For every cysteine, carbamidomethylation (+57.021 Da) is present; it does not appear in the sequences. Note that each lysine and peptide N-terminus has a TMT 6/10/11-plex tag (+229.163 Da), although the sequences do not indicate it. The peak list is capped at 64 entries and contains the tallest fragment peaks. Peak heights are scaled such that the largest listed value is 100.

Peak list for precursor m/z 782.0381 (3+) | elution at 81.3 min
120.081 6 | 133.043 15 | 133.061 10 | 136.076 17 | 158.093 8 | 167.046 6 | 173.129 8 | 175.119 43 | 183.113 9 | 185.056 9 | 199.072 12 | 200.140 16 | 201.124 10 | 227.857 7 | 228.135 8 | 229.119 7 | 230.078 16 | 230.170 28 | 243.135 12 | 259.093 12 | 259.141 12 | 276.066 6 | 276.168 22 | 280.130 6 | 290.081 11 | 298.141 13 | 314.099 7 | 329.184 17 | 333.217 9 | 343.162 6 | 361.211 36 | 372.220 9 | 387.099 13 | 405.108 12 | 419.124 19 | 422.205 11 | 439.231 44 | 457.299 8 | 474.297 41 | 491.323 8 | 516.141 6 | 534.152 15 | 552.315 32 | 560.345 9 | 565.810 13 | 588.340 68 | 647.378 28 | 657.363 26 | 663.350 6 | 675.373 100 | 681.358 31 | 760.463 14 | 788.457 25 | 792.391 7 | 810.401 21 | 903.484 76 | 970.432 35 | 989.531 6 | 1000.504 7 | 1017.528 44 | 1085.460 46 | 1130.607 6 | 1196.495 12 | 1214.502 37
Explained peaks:
- 133.043: C(cam) immonium
- 136.076: Y immonium
- 158.093: y1-NH3
- 173.129: internal SL-CO
- 175.119: y1
- 183.113: internal SL-H2O
- 200.140: internal LN-CO
- 201.124: internal SL
- 228.135: internal LN
- 229.119: internal LD
- 230.078: internal DN
- 230.170: tag ion
- 243.135: internal LE
- 259.093: internal EE
- 259.141: y2-NH3
- 276.066: internal DC
- 276.168: y2
- 290.081: internal CE
- 333.217: a1
- 343.162: internal LDN
- 361.211: b1
- 387.099: internal EDC-H2O
- 405.108: internal EDC
- 419.124: internal CEE
- 422.205: y3-NH3
- 439.231: y3
- 474.297: b2
- 534.152: internal EDCE
- 552.315: y4
- 560.345: a3
- 588.340: b3
- 647.378: a4
- 657.363: b4-H2O
- 663.350: y5-H2O
- 675.373: b4
- 681.358: y5
- 760.463: a5
- 788.457: b5
- 792.391: y6-H2O
- 810.401: y6
- 903.484: b6
- 970.432: y7
- 989.531: a7
- 1000.504: b7-NH3
- 1017.528: b7
- 1085.460: y8
- 1130.607: b8
- 1196.495: y9-H2O
- 1214.502: y9
Plausible peptides:
#1 MLNSLDNLEDCEEIYTR - very strong, 99%
Calculated monoisotopic mass: 2343.0926 Da; Error: -0.0 ppm; Share of listed intensity explained: 89%; Backbone bonds with an ion: 16 of 16; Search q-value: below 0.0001; From protein: Troponin C-akin-1 protein (Tina-1, Q9W0Y1); Protein positions: 84-100; Observed mass: 2343.092 Da; Order not fixed by the main ion series: none

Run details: organism=Drosophila melanogaster. Experimental condition: extract: iPOND streptavidin pull-down of EdU-labelled nascent chromatin; multiplexed conditions: EdU pulse and thymidine chase replicates. The digest was prepared with trypsin. MS/MS fragmentation: HCD.